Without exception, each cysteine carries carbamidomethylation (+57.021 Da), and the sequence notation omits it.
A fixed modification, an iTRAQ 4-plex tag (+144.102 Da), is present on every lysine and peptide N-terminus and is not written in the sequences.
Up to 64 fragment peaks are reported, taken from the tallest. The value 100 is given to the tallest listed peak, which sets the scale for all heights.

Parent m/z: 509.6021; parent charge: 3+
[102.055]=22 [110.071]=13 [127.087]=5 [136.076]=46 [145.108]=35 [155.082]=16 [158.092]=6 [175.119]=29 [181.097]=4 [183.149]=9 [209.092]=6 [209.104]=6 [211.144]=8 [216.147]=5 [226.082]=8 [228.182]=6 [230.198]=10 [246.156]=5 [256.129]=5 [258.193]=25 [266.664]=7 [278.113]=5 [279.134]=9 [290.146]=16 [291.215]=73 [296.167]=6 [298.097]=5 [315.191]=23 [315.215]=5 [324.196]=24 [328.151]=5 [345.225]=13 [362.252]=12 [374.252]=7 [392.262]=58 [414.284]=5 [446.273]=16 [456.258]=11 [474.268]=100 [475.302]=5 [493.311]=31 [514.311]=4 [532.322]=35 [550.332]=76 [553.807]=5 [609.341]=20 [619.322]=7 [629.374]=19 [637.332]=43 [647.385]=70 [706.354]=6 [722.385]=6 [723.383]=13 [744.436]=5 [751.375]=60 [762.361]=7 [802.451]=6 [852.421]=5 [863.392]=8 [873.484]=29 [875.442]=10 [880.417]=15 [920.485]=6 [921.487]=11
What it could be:
  LSEYNEPGTTK | 99%
Formula: C61[13C]6H107N15[15N]2O23
Theoretical neutral mass: 1525.7868 Da
Precursor mass error: -1.5 ppm
Cleavages seen: 10 of 10
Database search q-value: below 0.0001
Protein match: Ly6/PLAUR domain containing 10 (Lypd10, Q810N3)
Location: 130-140
Order not fixed by the main ion series: none
Fragment ions:
- imm. E, 102.055
- int. PG-CO, 127.087
- imm. Y, 136.076
- cleaved tag, 145.108
- int. PG, 155.082
- a_1, 230.198
- int. PGT, 256.129
- b_1, 258.193
- y_4-H2O++, 266.664
- int. YN, 278.113
- y_1, 291.215
- y_5-H2O++, 315.191
- y_5++, 324.196
- b_2, 345.225
- y_2-H2O, 374.252
- y_2, 392.262
- a_3, 446.273
- b_3-H2O, 456.258
- b_3, 474.268
- y_3-H2O, 475.302
- y_3, 493.311
- y_4-H2O, 532.322
- y_4, 550.332
- a_4, 609.341
- b_4-H2O, 619.322
- y_5-H2O, 629.374
- b_4, 637.332
- y_5, 647.385
- a_5, 723.383
- b_5, 751.375
- a_6, 852.421
- b_6-NH3, 863.392
- b_6, 880.417

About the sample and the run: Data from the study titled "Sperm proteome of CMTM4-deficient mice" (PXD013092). The sample derives from Mus musculus. Sample details: material: sperm; itraq mix: Cmtm4 knockout and wild type. The protein sample was treated with trypsin for digestion. Data acquired on Q Exactive.